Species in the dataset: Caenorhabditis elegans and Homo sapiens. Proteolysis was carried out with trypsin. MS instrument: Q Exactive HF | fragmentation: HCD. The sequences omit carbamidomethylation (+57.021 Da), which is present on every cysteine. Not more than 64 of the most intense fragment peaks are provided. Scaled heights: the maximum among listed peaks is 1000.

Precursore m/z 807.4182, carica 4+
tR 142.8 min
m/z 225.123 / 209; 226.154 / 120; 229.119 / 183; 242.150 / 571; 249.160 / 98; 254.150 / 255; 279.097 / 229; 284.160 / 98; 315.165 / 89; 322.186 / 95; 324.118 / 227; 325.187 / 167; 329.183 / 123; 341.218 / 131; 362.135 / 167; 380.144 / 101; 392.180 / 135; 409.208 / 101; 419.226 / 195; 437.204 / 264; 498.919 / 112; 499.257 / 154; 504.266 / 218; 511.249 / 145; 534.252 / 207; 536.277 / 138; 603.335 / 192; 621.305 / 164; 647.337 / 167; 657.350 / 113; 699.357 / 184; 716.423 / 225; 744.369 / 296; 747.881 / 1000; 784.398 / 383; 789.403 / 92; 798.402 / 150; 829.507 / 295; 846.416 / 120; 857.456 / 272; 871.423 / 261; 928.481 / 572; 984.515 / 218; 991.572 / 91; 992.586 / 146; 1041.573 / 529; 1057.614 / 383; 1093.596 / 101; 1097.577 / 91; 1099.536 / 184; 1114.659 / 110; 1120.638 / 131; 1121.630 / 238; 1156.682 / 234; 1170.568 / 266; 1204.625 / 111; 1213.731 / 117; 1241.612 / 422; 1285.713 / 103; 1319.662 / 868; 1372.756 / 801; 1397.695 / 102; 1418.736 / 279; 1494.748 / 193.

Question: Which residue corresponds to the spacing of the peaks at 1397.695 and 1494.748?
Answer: The residue mass of proline (P) is 97.053, which matches the gap of 97.053.

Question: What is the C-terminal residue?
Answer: Residue: lysine (K).

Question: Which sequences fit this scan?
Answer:
* [-17.0265]-QDPLVAHLALYDVVNTPGVAADLSHIDSNAK | 0.99

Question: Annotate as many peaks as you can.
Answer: y15 2+ (747.88), b12 (1319.66), b9 (928.48), b10 (1041.57), y12 (1241.61), y7 (784.40), b7 (744.37), b13 (1418.74), b8 (857.46), y11 (1170.57), b4 (437.20), y8 (871.42), int PGV (254.15), int YD (279.10), b3 (324.12), y9 (984.52), y5 (534.25), y4 (419.23), y15 (1494.75), y14 2+ (699.36), y10 (1099.54), int DL (229.12), y6 (647.34), int PGVA (325.19), y12 2+ (621.31), y15 3+ isotope (499.26), y16 2+ (798.40), int PGVAAD (511.25), b5 (536.28), int LYD (392.18), y17-H2O 2+ (846.42), y15 3+ (498.92), b11 (1204.63), y14 (1397.70), a4 (409.21), int AHL (322.19), y16-H2O 2+ (789.40), y3-NH3 (315.17)
Probably co-isolated: LQSEVEVLIVDLEK (2+, m/z 807.46): b2 (242.15), b3 (329.18), y4 (504.27), y5 (603.34), y6 (716.42), y7 (829.51), y9 (1057.61), y10 (1156.68), y12 (1372.76)